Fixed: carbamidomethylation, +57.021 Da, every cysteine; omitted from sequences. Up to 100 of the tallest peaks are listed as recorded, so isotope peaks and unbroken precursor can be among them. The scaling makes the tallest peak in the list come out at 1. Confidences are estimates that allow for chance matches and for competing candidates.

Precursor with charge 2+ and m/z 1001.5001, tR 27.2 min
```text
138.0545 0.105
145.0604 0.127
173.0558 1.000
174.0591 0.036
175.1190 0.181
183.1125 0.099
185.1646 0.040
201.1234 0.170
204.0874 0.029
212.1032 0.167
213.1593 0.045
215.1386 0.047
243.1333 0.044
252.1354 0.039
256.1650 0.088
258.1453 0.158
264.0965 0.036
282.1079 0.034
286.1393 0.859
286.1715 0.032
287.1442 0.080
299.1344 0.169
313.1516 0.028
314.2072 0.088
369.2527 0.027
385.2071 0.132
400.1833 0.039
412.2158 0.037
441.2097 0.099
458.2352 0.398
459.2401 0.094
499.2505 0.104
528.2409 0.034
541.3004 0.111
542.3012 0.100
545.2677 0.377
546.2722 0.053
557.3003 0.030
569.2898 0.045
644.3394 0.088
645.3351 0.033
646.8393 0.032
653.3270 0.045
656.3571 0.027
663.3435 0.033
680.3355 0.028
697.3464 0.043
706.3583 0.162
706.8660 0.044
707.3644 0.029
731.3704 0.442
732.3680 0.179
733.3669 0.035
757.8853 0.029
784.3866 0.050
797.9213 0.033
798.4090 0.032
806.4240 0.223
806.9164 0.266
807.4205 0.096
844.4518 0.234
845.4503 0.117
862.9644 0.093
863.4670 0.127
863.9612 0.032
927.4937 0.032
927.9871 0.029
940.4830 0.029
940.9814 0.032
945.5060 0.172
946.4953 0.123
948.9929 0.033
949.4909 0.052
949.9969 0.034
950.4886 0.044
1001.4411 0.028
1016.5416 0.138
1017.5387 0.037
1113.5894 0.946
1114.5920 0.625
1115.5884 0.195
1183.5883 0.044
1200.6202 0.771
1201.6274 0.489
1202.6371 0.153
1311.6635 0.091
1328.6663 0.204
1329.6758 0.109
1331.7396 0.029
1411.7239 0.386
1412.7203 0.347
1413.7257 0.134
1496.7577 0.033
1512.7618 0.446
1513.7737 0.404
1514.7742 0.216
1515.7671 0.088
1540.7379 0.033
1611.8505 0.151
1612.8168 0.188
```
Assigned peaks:
175.1190 y1 +R
458.2352 y4 +PGE
545.2677 y5 +S
644.3394 y6 +V
731.3704 y7 +S
844.4518 y8 +L
945.5060 y9 +T
1016.5416 y10 +A
1113.5894 y11 +P
557.3003 y11^2
1200.6202 y12 +S
1328.6663 y13 +Q
441.2097 y4-NH3
528.2409 y5-NH3
927.4937 y9-H2O
1183.5883 y12-NH3
1311.6635 y13-NH3
1411.7239 y14-H2O
706.3583 y14-H2O^2
183.1125 int LS-H2O
185.1646 int IV-CO
201.1234 int LS
213.1593 int IV
215.1386 int TL
243.1333 int EI
313.1516 int QSP
459.2401 y4 13C
546.2722 y5 13C
706.8660 y14-H2O^2 13C
707.3644 y14-H2O^2 13C2
732.3680 y7 13C
733.3669 y7 13C2
845.4503 y8 13C
1017.5387 y10 13C
1114.5920 y11 13C
1115.5884 y11 13C2
1201.6274 y12 13C
1202.6371 y12 13C2
1329.6758 y13 13C
1412.7203 y14-H2O 13C
1413.7257 y14-H2O 13C2
Proposed peptide: (+43.01)-GEIVMTQSPATLSVSPGER (secure)
Intensity explained: 54%
Backbone bonds with an ion: 11 of 18
Precursor neutral mass: 2000.986 Da
Order not fixed by the main ion series: G1-T6, P16-E18

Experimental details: Sample: Homo sapiens. Sample conditions: material: lung tissue; clinical group: adjacent non-tumor lung; method: label-free LC-MS/MS, Q Exactive, basic reversed-phase fractionation; fraction: bRPLC fraction 01. The fragments were produced by HCD.